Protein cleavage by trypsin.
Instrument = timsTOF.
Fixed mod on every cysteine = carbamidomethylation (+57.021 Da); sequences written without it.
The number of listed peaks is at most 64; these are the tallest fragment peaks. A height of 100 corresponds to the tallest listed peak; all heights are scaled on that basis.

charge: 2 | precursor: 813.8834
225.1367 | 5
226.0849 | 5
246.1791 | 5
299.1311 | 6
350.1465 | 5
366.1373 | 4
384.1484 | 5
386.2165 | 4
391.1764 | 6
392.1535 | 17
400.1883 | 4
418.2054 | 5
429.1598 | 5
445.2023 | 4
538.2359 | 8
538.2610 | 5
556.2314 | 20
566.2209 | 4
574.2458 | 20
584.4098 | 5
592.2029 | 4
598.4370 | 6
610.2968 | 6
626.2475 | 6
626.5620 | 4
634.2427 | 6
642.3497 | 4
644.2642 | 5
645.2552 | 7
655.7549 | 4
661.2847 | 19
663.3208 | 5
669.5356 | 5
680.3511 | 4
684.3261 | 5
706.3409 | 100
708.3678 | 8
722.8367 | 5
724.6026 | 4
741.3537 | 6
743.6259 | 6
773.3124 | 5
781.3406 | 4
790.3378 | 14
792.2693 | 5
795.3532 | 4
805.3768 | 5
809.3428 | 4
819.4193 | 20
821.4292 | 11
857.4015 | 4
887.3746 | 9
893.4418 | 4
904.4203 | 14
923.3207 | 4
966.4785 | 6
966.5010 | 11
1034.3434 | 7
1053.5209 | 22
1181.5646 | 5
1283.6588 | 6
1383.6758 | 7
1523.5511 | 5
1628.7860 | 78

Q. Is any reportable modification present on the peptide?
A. Yes, list oxidation on M12.

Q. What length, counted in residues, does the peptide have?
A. The peptide has 14 residues.

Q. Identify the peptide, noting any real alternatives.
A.
1) ENTTQSFLPSEM[Oxidation]VK, almost certain

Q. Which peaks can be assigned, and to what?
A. 706.3409 y6, 1053.5209 y9, 556.2314 b5-18, 819.4193 y7, 574.2458 b5, 661.2847 b6, 904.4203 b8-17, 790.3378 b7-18, 966.5010 y8, 1383.6758 y12, 805.3768 precursor-17^2, 226.0849 b2-18, 429.1598 b4-17, 246.1791 y2, 1181.5646 y10, 644.2642 b6-17, 445.2023 internal NTTQ

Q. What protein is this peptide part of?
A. Telomere-associated protein RIF1 (RIF1, E1BCK1), residues 1889 to 1902.

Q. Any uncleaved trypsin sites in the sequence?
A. No missed cleavages.

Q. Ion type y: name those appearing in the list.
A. y2, y6, y7, y8, y9, y10 and y12.